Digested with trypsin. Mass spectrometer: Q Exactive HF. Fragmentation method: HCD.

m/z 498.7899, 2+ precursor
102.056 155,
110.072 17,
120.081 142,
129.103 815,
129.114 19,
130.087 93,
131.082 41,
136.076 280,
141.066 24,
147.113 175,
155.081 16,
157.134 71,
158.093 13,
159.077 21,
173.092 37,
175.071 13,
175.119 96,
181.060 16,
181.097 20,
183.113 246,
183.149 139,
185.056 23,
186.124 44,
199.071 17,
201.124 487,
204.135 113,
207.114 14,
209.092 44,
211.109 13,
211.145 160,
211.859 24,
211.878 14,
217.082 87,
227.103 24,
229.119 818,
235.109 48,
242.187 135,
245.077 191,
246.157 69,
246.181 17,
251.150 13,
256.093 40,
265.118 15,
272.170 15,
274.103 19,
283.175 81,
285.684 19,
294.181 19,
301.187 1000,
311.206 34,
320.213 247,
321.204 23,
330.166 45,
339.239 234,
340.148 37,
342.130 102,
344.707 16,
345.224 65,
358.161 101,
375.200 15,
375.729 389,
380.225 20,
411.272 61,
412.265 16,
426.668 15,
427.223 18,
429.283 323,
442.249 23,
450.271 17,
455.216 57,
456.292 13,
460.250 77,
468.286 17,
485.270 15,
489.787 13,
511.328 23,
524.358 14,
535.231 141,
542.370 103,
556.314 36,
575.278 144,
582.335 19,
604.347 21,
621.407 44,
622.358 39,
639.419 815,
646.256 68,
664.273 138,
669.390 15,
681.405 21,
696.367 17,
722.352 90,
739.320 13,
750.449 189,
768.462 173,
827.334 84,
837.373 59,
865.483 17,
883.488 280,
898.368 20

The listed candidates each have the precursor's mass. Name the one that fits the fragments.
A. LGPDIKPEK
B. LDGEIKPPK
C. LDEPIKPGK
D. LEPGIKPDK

Answer: C, LDEPIKPGK.

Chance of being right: 0.99
Assigned peaks: Imm-E (102.06), y1-H2O (129.10), y1-NH3 (130.09), y1 (147.11), PG internal (155.08), PI-CO internal (183.15), y2-H2O (186.12), a2 (201.12), y2 (204.14), EP-H2O internal (209.09), b2-H2O (211.11), PI internal (211.15), DE-CO internal (217.08), EP internal (227.10), b2 (229.12), IK internal (242.19), DE internal (245.08), y3-H2O (283.18), y3 (301.19), y6²⁺ (320.21), a3 (330.17), PIK internal (339.24), b3-H2O (340.15), DEP internal (342.13), b3 (358.16), y7-H2O²⁺ (375.73), y4-H2O (411.27), a4 (427.22), y4 (429.28), y8²⁺ (442.25), b4 (455.22), precursor-H2O²⁺ (489.79), y5 (542.37), y6 (639.42), y7-H2O (750.45), y7 (768.46), y8-H2O (865.48), y8 (883.49)
Looks chimeric with: ASDFDDAVR/2 at m/z 498.22, with b2 (159.08), y1 (175.12), b3 (274.10), y3 (345.22), y4 (460.25), y5 (575.28), y6 (722.35), y7 (837.37)